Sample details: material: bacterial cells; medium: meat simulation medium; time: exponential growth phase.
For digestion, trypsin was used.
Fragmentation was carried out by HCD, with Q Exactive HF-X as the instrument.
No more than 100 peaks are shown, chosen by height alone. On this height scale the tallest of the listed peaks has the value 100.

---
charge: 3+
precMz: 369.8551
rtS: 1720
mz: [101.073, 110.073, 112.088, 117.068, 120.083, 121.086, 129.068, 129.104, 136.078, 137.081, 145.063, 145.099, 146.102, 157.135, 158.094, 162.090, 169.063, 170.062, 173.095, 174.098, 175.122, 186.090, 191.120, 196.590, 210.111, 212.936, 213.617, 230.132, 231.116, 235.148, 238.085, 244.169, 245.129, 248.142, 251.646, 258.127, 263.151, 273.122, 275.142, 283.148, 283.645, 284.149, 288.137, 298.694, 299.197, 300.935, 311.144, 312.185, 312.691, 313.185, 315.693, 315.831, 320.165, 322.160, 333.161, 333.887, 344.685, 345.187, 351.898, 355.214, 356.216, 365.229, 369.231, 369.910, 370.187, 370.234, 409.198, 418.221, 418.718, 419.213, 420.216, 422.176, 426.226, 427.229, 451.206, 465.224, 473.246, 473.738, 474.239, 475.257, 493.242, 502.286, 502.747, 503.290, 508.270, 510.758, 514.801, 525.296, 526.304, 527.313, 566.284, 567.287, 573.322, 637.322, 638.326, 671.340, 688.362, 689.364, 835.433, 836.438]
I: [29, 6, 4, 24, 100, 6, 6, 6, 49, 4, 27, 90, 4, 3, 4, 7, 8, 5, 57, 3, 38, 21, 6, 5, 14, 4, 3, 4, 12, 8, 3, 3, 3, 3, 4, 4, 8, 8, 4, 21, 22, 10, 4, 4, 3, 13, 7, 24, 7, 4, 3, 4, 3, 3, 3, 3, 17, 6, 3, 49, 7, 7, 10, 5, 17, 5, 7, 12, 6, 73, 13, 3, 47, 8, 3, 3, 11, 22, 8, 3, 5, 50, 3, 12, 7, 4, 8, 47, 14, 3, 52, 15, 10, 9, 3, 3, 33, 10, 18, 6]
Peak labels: 101.073 imm Q, 110.073 imm H, 112.088 imm R-NH3, 117.068 a2, 120.083 imm F, 121.086 imm F+i, 136.078 imm Y, 137.081 imm Y+i, 145.063 b2, 158.094 y1-NH3, 175.122 y1, 213.617 y3^2, 245.129 a3, 263.151 y4^2, 273.122 b3, 312.185 y2, 313.185 y2+i, 333.161 int. GQF, 344.685 y5^2, 345.187 y5^2+i, 409.198 y3-NH3, 418.221 y6^2, 418.718 y6^2+i, 426.226 y3, 427.229 y3+i, 473.738 y7-NH3^2, 474.239 y7-NH3^2+i, 508.270 y4-NH3, 510.758 y8^2, 525.296 y4, 526.304 y4+i, 671.340 y5-NH3, 688.362 y5, 689.364 y5+i, 835.433 y6, 836.438 y6+i
Proposed sequence: SGQFYVNHR - 99%
Modified residues: none; Backbone bonds with an ion: 8 of 8; From protein: Small ribosomal subunit protein uS2 (rpsB, A0A1D2K665); Location: 87-95; Taxon: Brochothrix thermosphacta; Order taken from the database: none